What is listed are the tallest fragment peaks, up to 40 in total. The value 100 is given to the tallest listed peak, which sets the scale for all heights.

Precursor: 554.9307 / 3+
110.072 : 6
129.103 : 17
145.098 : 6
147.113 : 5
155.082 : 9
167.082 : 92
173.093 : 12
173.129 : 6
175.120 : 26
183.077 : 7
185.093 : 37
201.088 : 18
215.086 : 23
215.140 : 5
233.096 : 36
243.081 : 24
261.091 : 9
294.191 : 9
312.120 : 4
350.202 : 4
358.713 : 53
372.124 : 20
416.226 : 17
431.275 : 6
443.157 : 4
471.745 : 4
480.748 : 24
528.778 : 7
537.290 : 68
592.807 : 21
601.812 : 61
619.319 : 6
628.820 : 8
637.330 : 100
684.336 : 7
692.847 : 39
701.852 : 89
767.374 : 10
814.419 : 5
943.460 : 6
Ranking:
1) EMEAELEDERKQR (99%)
Formula: C66H111N21O27S
Precursor error: +1.4 ppm
Explained intensity: 76%
Cleavages seen: 11 of 12
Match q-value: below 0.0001
Order not shown by the fragments: K11-Q12
Interpreted peaks:
mz,ion
173.09,internal-EA-CO
175.12,y1
183.08,internal-EA-H2O
201.09,internal-EA
233.10,a2
243.08,b2-H2O
261.09,b2
294.19,y4++
350.20,y5-NH3++
358.71,y5++
372.12,b3-H2O
416.23,y6++
431.28,y3
443.16,b4-H2O
471.75,y7-H2O++
480.75,y7++
528.78,y8-NH3++
537.29,y8++
592.81,y9-H2O++
601.81,y9++
628.82,y10-NH3++
637.33,y10++
692.85,y11-H2O++
701.85,y11++
767.37,y12++
814.42,y6-NH3
943.46,y7-NH3

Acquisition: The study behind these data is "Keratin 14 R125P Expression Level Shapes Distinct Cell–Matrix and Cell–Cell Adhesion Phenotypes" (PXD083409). Sample organism: Homo sapiens. The digest was prepared with trypsin. Instrument of acquisition: Q Exactive HF.